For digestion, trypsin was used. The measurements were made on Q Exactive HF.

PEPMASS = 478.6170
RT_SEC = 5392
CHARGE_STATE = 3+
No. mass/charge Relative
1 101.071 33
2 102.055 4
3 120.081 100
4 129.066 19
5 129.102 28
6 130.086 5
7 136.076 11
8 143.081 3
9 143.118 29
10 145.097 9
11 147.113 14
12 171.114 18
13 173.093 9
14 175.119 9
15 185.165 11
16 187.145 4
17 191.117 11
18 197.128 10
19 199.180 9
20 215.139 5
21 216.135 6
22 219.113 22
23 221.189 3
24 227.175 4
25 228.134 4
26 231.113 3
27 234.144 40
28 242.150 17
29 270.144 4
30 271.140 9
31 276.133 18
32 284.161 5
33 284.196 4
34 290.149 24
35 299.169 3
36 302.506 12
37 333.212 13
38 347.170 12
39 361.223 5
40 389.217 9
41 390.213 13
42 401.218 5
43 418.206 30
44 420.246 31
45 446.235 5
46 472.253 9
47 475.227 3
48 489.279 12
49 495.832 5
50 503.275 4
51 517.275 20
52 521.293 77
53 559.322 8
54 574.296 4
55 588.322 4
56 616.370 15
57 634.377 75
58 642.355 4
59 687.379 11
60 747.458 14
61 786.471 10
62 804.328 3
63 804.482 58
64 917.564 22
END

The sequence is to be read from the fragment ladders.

The precursor ion at m/z 478.6170 carries charge 3+, so its neutral mass is 1432.829 Da.

Reading from the C-terminal end, the y series starts at water plus a proton (19.018):
y1 147.113: +128.095 = K
y2 234.144: +87.031 = S
y3 333.212: +99.068 = V
y4 420.246: +87.034 = S
y5 521.293: +101.047 = T
y6 634.377: +113.084 = L/I
y7 747.458: +113.081 = L/I
y8 804.482: +57.024 = G
y9 917.564: +113.082 = L/I
From the last y ion up to MH+: 516.27 = residues not identified by this step

With a proton (1.007) as the starting point, the b ladder from the N-terminus reads:
b? 129.066: +128.059 = possibly Q, or A + G (order not shown)
b? 276.133: +147.067 = F
b? 347.170: +71.037 = A
b? 418.206: +71.036 = A
b? 517.275: +99.069 = V
b? 687.379: +170.104 = possibly A + V, or G + L/I (order not shown)

Putting the steps together: <gap 128.059>FAAVLGLLTSVSK. This is not a full sequence. Any L could be I.

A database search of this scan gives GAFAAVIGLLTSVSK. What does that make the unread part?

128.059: GA, 128.059 by calculation
Peptide mass: 1432.829 Da (calculated).

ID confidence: very high
Marked peaks: 101.071 [a2]; 120.081 [imm(F)]; 129.066 [b2]; 129.102 [y1-H2O]; 130.086 [y1-NH3]; 143.081 [int. AA]; 143.118 [int. AV-CO]; 147.113 [y1]; 171.114 [int. AV]; 187.145 [int. LT-CO]; 191.117 [int. AF-CO]; 197.128 [int. LT-H2O]; 199.180 [int. LL-CO]; 215.139 [int. LT]; 216.135 [y2-H2O]; 219.113 [int. AF]; 227.175 [int. LL]; 234.144 [y2]; 242.150 [int. AAV]; 276.133 [b3]; 284.196 [int. AVI]; 290.149 [int. AFA]; 333.212 [y3]; 347.170 [b4]; 389.217 [int. FAAV]; 390.213 [a5]; 418.206 [b5]; 420.246 [y4]; 489.279 [a6]; 503.275 [y5-H2O]; 517.275 [b6]; 521.293 [y5]; 616.370 [y6-H2O]; 634.377 [y6]; 687.379 [b8]; 747.458 [y7]; 786.471 [y8-H2O]; 804.482 [y8]; 917.564 [y9]